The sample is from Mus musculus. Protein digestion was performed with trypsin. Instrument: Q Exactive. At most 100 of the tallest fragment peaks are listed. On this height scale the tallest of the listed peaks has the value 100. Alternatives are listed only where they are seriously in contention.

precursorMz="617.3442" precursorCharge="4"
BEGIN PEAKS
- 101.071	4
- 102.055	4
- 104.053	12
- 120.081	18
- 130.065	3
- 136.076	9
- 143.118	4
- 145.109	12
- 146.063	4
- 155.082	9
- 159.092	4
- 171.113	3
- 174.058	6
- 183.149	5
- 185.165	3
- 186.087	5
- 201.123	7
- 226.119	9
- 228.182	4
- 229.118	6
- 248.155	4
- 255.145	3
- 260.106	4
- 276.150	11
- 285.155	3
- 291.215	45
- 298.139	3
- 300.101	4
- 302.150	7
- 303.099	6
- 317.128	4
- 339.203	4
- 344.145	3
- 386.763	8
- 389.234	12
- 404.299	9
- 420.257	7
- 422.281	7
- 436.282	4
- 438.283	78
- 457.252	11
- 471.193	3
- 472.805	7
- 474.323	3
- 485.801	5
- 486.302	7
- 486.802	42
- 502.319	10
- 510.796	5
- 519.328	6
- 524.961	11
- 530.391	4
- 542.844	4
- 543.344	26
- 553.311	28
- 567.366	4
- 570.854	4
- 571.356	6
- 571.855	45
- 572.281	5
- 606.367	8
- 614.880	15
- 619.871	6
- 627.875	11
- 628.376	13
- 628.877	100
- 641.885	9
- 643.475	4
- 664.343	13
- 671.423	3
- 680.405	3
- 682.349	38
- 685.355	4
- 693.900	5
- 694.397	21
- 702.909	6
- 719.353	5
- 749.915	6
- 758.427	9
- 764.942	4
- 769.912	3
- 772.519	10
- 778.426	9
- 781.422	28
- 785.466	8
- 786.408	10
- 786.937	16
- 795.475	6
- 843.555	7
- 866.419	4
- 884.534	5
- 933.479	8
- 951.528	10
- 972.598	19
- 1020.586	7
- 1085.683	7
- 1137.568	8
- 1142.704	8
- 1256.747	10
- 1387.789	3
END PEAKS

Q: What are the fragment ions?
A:
101.071	immonium Q
102.055	immonium E
104.053	immonium M
120.081	immonium F
143.118	LG-CO internal
145.109	intact tag
171.113	LG internal
186.087	QG internal
201.123	VE-CO internal
229.118	VE internal
260.106	MQ internal
285.155	LGN internal
291.215	y1
317.128	MQG internal
344.145	VED internal
386.763	b4(2+)
422.281	b5(2+)
438.283	y2
486.802	b6(2+)
530.391	b2
543.344	b7(2+)
553.311	y3
571.855	b8(2+)
619.871	b9-H2O(2+)
628.877	b9(2+)
643.475	b3
664.343	y4-H2O
682.349	y4
694.397	b10(2+)
749.915	b11-NH3(2+)
758.427	b11(2+)
772.519	b4
778.426	b12-NH3(2+)
781.422	y5
786.937	b12(2+)
843.555	b5
951.528	y7
972.598	b6
1085.683	b7
1142.704	b8
1256.747	b9
1387.789	b10

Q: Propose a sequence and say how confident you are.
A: {"(+144.10)-LK(+144.10)LEAELGNMQGLVEDFK(+144.10)": "99%"}

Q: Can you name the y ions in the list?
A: y1, y2, y3, y4, y5 and y7.

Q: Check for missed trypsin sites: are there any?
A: The enzyme failed to cut after K2, giving a count of 1.